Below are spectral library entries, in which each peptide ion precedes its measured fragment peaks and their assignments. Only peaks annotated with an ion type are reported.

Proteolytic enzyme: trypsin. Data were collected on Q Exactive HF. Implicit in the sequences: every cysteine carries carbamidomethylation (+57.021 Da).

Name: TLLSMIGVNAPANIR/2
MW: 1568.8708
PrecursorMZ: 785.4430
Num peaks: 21
169.097 8 internal-AP
173.129 10 internal-LS-CO
175.119 19 y1
183.113 12 internal-LS-H2O
187.144 50 a2
197.128 8 b2-H2O
201.123 14 internal-LS
215.139 56 b2
228.134 10 internal-NI
328.221 8 b3
397.244 10 b4-H2O
528.279 9 b5-H2O
553.311 11 y5-NH3
570.336 31 y5
641.375 18 y6
755.415 39 y7
854.490 18 y8
911.504 100 y9
1024.589 46 y10
1155.634 15 y11
1242.656 28 y12
Conf.: almost certain

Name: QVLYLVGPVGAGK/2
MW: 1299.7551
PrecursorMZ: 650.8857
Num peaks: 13
129.066 7 internal-GA
129.102 48 y1-H2O
130.086 8 y1-NH3
136.075 100 imm Y
147.113 16 y1
200.138 33 a2
228.134 28 b2
249.160 13 internal-LY-CO
277.155 8 internal-LY
332.195 12 y4
528.313 8 y6
585.332 30 y7
684.407 12 y8
Conf.: almost certain